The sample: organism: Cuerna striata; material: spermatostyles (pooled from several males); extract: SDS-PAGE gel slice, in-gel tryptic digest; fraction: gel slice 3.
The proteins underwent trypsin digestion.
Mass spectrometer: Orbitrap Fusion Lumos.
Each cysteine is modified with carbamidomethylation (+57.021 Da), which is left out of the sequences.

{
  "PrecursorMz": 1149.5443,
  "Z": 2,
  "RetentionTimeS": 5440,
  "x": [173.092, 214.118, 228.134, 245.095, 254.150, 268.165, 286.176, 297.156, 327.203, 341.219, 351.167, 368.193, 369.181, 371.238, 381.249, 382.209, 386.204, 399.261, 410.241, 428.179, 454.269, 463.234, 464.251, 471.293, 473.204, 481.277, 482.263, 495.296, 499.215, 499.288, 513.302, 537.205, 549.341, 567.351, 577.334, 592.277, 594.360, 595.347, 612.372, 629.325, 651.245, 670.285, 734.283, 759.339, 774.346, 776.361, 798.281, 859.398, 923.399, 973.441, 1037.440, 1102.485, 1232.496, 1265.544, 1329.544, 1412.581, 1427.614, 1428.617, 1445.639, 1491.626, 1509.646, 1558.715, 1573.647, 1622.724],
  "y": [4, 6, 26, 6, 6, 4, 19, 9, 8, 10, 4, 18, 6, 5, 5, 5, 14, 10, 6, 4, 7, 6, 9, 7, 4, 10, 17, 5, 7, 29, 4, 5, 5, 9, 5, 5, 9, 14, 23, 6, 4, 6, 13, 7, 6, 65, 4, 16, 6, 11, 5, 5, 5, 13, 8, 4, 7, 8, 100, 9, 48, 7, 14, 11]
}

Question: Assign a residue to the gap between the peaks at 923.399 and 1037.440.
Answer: Gap 114.041: asparagine (N), residue mass 114.043.

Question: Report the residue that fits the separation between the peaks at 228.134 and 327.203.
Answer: With a residue mass of 99.068, valine (V) matches the gap of 99.069.

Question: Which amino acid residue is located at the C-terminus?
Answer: The residue is lysine (K).

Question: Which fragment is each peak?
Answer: 463.234 = y4, 592.277 = y5, 776.361 = y7, 923.399 = y8, 1037.440 = y9, 1329.544 = y11, 1573.647 = y13, 228.134 = b2, 327.203 = b3, 499.288 = b5, 612.372 = b6, 759.339 = y7-17, 859.398 = y8-64, 973.441 = y9-64, 1102.485 = y10-64, 1265.544 = y11-64, 1412.581 = y12-64, 1509.646 = y13-64, 1622.724 = y14-64, 410.241 = b4-18, 481.277 = b5-18, 482.263 = b5-17, 594.360 = b6-18, 595.347 = b6-17, 471.293 = a5, 268.165 = internal TAL-18, 286.176 = internal TAL, 386.204 = internal NVTA, 399.261 = internal TALL, 428.179 = internal PSEN, 499.215 = internal PSENA, 537.205 = internal PM(+15.99)YE, 651.245 = internal PM(+15.99)YEN, 798.281 = internal PM(+15.99)YENM(+15.99)

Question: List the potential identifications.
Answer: INVTALLPM(+15.99)YENM(+15.99)PSENAMK
Est. probability: 99%

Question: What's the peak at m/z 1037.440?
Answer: Peak m/z 1037.440 -> y9: the last 9 residues (NMPSENAMK), charge 1+.

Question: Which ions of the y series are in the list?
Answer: y4, y5, y7, y8, y9, y11 and y13.

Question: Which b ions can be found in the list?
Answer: b2, b3, b5 and b6.